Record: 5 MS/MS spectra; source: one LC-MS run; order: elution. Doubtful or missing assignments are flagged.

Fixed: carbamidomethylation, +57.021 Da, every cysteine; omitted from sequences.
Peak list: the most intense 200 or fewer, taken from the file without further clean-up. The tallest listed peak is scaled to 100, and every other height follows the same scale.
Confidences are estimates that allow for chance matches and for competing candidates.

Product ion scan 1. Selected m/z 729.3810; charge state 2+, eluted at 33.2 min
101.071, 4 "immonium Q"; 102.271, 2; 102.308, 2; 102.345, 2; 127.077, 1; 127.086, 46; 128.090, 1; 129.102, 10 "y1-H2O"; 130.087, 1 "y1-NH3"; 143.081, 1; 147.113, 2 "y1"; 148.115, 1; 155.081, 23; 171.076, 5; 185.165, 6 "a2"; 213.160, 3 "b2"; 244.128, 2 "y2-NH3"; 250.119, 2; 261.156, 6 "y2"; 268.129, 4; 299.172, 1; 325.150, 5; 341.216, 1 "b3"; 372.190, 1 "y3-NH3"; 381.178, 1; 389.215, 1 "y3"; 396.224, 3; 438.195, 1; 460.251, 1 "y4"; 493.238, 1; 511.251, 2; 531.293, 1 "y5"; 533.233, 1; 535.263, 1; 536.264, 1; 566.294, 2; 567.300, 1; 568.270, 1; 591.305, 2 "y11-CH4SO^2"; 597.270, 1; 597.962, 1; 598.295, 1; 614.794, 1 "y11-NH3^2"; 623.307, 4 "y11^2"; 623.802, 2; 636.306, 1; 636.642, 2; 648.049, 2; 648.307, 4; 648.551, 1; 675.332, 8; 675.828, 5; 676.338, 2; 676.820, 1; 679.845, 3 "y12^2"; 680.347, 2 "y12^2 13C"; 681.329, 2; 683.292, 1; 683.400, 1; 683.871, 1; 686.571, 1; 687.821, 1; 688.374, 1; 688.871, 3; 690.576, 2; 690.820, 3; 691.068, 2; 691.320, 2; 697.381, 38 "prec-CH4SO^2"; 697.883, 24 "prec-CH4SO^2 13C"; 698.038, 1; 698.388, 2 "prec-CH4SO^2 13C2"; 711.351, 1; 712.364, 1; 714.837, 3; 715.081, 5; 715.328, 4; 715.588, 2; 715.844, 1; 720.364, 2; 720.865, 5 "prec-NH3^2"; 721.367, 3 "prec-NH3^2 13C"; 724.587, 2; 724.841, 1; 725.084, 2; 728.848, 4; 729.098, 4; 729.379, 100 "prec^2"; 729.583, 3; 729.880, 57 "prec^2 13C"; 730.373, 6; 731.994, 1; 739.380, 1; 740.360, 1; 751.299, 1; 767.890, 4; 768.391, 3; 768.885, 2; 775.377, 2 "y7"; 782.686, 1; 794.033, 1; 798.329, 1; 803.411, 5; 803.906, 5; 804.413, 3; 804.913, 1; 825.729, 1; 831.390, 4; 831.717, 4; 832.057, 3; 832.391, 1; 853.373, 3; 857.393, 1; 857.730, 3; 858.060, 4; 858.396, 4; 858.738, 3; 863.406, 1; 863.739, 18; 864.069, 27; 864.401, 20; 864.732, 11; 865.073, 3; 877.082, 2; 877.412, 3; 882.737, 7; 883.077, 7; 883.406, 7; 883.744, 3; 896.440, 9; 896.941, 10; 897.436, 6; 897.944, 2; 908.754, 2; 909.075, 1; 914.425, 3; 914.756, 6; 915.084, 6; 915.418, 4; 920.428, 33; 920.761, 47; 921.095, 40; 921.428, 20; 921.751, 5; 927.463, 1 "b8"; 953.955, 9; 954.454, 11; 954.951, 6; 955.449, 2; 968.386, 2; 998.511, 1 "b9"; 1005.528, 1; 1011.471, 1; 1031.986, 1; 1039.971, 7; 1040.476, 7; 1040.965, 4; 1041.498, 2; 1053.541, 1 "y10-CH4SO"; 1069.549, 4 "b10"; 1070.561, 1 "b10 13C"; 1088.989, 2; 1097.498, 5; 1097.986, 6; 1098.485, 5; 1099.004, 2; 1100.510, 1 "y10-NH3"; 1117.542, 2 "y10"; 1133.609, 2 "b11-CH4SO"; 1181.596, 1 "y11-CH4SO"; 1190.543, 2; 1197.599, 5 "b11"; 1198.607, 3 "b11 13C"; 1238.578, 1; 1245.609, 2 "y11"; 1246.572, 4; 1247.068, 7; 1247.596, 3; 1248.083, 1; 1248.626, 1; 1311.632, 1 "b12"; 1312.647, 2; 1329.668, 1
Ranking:
1. VLQGERPM[+15.9949]AAQNK (0.70)

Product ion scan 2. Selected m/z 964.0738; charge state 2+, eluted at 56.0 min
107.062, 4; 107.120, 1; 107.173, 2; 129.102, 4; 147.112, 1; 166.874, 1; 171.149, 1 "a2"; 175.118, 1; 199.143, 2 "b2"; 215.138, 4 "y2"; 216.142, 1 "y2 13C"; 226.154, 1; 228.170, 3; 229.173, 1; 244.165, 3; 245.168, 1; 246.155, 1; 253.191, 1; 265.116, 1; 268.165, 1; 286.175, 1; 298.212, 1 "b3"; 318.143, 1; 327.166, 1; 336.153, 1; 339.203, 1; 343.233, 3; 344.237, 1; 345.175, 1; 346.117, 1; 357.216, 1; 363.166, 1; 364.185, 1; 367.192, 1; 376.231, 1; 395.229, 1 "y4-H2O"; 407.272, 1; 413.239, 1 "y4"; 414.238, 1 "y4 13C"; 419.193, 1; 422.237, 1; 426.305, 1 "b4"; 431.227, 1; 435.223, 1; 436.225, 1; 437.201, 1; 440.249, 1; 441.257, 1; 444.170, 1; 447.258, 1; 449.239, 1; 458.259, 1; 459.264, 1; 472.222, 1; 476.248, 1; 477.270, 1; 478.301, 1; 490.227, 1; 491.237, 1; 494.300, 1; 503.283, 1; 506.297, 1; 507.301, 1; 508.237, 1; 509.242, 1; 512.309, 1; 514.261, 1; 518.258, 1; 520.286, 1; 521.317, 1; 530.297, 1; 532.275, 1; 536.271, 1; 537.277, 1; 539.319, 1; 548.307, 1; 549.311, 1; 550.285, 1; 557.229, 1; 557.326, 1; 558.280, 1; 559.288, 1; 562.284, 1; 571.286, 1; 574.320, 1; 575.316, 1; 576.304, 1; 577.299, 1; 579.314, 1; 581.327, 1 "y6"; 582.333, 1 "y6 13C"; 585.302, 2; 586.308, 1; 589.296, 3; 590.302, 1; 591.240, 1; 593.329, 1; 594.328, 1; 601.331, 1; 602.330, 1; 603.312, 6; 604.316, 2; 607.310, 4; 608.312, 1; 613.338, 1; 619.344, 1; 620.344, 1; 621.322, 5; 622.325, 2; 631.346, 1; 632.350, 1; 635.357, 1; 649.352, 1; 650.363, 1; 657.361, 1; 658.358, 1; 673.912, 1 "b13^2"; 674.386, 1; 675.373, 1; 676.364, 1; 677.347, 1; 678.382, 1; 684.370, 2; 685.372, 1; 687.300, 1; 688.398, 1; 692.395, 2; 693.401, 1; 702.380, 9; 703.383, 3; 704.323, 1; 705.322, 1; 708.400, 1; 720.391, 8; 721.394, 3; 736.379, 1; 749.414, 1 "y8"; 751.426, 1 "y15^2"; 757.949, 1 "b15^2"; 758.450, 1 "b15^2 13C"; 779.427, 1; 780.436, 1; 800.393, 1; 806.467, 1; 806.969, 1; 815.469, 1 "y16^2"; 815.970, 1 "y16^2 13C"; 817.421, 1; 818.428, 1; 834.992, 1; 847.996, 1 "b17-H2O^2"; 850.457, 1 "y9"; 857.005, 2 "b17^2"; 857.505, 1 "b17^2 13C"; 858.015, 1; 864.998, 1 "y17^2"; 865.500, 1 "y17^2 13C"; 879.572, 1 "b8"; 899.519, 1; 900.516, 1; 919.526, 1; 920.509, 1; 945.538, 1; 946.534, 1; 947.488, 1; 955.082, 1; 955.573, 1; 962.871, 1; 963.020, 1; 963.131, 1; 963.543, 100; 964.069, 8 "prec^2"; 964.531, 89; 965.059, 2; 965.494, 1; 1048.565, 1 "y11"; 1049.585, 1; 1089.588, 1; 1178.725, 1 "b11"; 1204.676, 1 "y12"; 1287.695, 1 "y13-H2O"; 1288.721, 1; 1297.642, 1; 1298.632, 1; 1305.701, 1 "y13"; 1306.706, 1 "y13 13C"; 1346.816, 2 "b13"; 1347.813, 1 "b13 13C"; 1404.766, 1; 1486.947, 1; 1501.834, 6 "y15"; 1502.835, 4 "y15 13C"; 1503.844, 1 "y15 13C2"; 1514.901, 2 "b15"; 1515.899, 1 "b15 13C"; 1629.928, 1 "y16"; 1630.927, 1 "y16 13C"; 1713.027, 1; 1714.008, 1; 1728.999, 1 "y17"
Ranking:
1. VVVKPVTRPTTPAPAPTPV (0.99)
Bond coverage: 11 of 18 | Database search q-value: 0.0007 | Taxon: Bacteroides intestinalis | Order taken from the database: P5-V6, P9-T10, P12-A13, P14-A15, P16-T17, P18-V19

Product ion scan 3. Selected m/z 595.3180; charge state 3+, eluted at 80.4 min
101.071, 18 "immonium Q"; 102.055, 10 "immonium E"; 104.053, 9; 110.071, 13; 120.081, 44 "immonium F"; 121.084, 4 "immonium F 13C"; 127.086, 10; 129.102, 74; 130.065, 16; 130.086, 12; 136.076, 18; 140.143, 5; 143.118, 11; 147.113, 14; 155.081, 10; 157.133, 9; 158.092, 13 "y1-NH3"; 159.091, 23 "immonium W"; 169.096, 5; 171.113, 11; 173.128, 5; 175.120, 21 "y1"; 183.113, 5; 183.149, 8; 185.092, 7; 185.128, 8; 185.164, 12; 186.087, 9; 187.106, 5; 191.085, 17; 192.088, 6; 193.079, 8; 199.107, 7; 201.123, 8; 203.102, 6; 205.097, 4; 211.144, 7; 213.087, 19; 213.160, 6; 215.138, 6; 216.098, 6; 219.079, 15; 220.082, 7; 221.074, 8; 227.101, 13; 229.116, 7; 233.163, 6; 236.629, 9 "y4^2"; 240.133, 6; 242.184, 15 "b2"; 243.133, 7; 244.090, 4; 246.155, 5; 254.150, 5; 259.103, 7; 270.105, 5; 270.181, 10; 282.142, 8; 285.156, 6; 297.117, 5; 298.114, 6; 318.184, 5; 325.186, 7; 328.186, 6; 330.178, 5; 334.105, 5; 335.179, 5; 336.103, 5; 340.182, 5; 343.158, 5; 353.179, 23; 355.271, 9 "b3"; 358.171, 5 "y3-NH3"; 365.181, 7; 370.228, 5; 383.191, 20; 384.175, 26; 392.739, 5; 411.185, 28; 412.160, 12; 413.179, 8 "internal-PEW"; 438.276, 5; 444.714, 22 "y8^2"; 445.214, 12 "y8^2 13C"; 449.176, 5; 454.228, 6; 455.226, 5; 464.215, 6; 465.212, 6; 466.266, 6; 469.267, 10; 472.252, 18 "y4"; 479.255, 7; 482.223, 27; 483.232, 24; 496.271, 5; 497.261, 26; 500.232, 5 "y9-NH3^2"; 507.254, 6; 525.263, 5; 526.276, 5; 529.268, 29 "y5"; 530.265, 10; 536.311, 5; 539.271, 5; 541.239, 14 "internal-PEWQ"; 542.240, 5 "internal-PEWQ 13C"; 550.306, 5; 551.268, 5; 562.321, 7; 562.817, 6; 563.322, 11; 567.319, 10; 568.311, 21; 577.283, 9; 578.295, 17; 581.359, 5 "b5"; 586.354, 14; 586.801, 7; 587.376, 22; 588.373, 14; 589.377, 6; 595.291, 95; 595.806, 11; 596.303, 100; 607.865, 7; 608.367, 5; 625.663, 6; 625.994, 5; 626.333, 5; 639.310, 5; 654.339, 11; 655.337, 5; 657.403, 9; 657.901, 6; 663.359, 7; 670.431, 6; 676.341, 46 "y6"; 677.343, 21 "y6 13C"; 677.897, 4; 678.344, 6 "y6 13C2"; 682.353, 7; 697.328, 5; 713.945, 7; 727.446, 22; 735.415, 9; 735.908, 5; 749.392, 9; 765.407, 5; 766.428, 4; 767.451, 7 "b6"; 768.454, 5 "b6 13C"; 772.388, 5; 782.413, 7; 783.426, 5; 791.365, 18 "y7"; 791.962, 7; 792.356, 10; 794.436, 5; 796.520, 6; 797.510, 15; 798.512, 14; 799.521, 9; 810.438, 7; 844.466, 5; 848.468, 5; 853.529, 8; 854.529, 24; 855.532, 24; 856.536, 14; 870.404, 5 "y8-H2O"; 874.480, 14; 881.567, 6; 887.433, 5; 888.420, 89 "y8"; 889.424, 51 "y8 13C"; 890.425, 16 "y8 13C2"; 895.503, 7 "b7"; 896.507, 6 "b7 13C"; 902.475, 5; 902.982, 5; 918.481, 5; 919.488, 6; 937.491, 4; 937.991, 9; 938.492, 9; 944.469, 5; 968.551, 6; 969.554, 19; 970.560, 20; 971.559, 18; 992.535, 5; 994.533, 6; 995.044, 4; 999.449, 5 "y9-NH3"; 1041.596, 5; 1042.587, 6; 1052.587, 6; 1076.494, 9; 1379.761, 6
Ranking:
1. IKLPEWQPDFGPAER via the M+1 peak (0.90)
Bond coverage: 10 of 14 | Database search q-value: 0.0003 | Order taken from the database: I1-K2, P4-E5, P12-E14

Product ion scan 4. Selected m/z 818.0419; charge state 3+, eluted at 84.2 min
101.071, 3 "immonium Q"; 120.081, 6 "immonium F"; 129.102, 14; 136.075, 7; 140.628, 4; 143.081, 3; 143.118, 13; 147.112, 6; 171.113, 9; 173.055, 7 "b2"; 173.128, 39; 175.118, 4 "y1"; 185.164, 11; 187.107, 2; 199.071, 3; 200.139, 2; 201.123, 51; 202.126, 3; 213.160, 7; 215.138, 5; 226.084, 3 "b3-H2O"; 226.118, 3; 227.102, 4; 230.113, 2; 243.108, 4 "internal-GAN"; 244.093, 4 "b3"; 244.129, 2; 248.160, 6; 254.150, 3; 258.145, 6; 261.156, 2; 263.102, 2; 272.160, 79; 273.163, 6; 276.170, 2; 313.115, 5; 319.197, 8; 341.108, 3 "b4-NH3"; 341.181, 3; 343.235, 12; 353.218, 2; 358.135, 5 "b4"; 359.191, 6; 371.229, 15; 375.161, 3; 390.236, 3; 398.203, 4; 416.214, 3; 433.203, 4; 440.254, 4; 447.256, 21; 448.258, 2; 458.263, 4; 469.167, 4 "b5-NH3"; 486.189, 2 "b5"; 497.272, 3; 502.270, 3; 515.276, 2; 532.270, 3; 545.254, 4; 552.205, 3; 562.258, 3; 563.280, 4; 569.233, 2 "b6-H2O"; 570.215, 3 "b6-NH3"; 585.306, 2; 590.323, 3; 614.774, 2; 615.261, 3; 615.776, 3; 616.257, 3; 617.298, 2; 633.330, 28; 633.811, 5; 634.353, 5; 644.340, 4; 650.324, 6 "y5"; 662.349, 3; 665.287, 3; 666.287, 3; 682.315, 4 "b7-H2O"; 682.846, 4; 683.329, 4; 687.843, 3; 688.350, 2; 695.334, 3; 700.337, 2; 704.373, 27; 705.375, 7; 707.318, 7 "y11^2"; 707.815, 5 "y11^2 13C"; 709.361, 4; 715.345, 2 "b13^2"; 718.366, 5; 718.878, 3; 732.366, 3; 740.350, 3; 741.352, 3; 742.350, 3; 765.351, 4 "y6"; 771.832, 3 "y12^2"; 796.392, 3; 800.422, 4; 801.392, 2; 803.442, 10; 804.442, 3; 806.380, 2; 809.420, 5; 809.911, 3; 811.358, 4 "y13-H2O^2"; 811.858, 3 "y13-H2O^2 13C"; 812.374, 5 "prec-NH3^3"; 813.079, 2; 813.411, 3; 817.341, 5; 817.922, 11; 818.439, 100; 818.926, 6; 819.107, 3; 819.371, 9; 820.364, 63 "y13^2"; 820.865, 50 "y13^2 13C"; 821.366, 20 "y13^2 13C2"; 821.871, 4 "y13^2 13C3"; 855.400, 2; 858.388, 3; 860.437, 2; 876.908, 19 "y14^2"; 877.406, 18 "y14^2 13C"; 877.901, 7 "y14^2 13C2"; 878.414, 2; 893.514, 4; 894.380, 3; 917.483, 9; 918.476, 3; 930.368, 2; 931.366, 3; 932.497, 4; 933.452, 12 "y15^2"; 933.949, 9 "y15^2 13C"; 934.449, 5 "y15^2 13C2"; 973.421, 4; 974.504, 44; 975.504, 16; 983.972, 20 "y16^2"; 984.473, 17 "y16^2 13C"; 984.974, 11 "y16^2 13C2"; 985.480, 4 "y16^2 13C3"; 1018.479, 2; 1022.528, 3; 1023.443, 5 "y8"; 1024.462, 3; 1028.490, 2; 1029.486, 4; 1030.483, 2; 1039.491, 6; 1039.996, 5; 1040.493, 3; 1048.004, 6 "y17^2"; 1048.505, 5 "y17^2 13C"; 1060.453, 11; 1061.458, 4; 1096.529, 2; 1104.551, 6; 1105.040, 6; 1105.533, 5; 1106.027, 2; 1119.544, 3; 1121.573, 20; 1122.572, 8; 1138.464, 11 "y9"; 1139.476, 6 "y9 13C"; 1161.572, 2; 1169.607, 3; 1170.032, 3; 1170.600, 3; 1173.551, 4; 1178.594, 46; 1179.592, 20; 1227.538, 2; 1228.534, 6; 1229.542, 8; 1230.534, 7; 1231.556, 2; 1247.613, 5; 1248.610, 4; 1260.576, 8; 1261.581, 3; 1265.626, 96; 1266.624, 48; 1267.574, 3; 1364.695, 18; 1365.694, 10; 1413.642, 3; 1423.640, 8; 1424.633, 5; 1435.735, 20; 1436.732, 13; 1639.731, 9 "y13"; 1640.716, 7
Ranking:
1. N[+0.9840]GANQTLLPEFKDEEDQEFAR (0.95)
Bond coverage: 14 of 20 | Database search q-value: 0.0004 | Order taken from the database: N1-G2, F11-K12, Q17-A20

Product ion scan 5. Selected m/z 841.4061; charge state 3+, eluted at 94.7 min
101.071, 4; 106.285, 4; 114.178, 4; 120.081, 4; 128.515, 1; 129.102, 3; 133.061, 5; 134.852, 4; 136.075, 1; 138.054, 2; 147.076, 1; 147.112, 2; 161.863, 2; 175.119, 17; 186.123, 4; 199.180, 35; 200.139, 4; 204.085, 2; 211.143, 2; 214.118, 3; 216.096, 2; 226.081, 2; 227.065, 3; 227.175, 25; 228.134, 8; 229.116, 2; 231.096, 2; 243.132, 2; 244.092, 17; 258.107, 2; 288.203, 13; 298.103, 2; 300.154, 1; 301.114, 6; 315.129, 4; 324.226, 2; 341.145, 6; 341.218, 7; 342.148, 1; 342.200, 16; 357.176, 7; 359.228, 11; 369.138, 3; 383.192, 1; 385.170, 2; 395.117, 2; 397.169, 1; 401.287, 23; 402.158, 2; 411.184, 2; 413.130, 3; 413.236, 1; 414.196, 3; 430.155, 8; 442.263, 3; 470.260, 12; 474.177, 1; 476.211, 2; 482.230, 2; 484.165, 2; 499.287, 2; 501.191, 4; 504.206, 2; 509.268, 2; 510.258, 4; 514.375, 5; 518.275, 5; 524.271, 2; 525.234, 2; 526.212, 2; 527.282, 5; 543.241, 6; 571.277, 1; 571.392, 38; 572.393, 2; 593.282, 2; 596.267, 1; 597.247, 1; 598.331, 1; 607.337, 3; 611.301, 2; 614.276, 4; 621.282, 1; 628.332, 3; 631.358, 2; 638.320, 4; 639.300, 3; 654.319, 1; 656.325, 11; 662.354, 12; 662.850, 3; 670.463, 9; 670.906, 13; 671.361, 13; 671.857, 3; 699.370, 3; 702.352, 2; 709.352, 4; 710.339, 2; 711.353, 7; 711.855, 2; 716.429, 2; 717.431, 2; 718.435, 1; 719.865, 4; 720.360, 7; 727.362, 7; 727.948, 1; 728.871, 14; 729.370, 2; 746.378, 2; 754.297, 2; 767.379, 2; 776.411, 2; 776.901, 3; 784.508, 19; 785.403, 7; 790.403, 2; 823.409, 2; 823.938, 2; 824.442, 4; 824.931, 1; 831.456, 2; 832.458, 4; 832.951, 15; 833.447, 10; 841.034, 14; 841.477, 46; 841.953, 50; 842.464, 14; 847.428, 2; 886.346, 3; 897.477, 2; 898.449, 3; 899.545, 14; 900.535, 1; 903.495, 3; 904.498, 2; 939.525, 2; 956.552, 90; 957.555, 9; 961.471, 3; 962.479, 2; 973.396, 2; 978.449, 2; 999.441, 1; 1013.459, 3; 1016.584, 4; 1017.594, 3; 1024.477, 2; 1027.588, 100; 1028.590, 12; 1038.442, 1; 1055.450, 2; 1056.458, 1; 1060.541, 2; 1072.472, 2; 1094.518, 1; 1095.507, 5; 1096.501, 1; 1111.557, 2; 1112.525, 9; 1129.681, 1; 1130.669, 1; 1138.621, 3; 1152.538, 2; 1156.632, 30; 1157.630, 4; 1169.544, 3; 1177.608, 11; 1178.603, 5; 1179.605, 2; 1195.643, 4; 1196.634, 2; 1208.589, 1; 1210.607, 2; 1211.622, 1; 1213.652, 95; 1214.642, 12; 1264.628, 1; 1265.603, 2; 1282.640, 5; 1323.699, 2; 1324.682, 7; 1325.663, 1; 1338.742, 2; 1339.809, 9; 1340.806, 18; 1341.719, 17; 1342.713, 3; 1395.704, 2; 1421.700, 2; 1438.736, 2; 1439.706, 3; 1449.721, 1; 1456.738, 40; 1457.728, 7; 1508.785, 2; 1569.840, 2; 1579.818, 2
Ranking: not identified

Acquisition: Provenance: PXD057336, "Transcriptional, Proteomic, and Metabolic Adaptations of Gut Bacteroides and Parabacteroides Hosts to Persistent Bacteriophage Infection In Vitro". The protein sample was treated with trypsin for digestion. Setup: Orbitrap Exploris 480, HCD.